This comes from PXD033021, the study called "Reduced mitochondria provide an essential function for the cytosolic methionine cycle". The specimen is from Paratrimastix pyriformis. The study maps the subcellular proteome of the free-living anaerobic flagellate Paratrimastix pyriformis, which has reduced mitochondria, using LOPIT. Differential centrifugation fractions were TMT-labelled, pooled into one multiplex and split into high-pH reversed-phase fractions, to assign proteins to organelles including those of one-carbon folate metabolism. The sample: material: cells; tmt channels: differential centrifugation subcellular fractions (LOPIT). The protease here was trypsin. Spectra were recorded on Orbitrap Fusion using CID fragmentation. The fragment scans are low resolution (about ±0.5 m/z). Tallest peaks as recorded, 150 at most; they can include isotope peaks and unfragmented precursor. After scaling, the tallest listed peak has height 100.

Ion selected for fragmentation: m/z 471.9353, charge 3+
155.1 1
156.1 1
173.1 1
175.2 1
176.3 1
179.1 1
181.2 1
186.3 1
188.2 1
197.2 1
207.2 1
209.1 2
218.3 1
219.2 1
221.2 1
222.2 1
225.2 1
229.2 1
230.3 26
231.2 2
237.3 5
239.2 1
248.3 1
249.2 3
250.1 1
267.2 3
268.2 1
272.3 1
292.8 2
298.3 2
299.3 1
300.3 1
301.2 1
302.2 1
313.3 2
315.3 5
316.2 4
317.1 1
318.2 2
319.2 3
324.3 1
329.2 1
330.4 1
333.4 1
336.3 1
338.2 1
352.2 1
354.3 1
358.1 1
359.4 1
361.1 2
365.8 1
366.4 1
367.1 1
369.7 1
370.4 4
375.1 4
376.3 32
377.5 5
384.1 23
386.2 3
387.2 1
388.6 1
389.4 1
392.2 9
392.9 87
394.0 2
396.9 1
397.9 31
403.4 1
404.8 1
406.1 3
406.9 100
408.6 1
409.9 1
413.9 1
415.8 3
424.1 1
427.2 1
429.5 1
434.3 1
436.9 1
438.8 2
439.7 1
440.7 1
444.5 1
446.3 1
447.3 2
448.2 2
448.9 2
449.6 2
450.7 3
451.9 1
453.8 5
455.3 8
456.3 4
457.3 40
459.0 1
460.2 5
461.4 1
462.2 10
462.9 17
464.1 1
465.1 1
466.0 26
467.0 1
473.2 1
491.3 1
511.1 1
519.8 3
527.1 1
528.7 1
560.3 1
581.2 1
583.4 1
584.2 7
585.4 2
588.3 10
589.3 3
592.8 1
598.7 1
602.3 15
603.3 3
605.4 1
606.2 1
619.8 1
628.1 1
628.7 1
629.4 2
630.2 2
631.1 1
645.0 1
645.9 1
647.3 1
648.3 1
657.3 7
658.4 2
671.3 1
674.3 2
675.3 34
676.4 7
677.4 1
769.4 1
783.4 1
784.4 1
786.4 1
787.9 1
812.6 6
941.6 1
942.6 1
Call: [TMT6plex]-MLNSHEPK[TMT6plex]
Confidence in the match: 99%
Modifications: a TMT 6/10/11-plex tag on the N-terminus and a TMT 6/10/11-plex tag on K8 | Chemical formula: C56[13C]8H106N14[15N]2O17S | Precursor error: -0.8 ppm | Bonds covered: 5 of 7 | Organism: Paratrimastix pyriformis
Interpreted peaks: 237.3 = y2^2+, 370.4 = y4^2+, 376.3 = y1, 377.5 = y1 13C, 397.9 = b5-18^2+, 406.9 = b5^2+, 455.3 = y2-18, 466.0 = precursor-18^3+, 519.8 = b7^2+, 584.2 = y3-18, 585.4 = y3-18 13C, 588.3 = b3, 589.3 = b3 13C, 602.3 = y3, 603.3 = y3 13C, 657.3 = b4-18, 658.4 = b4-18 13C, 675.3 = b4, 676.4 = b4 13C